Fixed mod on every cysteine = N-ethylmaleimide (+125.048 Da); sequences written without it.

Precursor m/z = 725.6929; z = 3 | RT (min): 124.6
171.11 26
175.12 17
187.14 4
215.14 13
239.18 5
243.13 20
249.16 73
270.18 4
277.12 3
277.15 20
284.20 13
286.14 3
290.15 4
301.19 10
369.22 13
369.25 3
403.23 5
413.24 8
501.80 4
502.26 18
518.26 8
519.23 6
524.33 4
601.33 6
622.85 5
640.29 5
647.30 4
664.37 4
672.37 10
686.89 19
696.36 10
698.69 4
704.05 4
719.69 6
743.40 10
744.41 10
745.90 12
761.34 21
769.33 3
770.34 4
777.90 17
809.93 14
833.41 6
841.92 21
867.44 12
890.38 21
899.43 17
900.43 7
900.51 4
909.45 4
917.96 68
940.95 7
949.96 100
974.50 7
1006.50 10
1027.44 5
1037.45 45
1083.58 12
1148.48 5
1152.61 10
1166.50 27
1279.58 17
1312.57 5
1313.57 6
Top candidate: YITDQYM(+15.99)NQGLQYPLRR [confident, 99%]
Modified residues: oxidation on M7
Chemical formula: C96H147N27O29S
Theoretical neutral mass: 2174.0579 Da
Error: -0.5 ppm
Intensity explained: 52%
Bond coverage: 9 of 16
Protein match: LD12377p (CG5253, Q9VCX7)
Organism: Drosophila melanogaster
Measured neutral mass: 2174.057 Da
Peak annotations:
y(1): 175.12
a(2): 249.16
b(2): 277.15
y(8)(2+): 501.80
internal LQYP: 502.26
y(4)-17: 524.33
y(10)(2+): 622.85
y(11)-64(2+): 664.37
y(11)(2+): 696.36
parent-18(3+): 719.69
y(12)-64(2+): 745.90
y(12)(2+): 777.90
y(13)-64(2+): 809.93
y(13)-17(2+): 833.41
y(13)(2+): 841.92
y(14)-64(2+): 867.44
y(14)(2+): 899.43
y(15)-64(2+): 917.96
y(15)-18(2+): 940.95
y(15)(2+): 949.96
y(16)-64(2+): 974.50
y(16)(2+): 1006.50
Further peaks fit a co-eluting peptide: AVLEFENEDIDR [z=2] - b(2) 171.11, b(3) 284.20, y(2) 290.15, y(3) 403.23, b(4) 413.24, y(4) 518.26, y(5) 647.30, y(6) 761.34, y(7) 890.38, y(8) 1037.45, y(9) 1166.50, y(10) 1279.58

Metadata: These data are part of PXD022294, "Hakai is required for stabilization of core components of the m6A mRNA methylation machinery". Sample source (organism): Drosophila melanogaster. Sample details: strain: S2R+; material: cells; genotype: control knockdown (lacZ dsRNA). Proteins were digested with trypsin. Instrument used: Q Exactive Plus. Fragmentation used: HCD.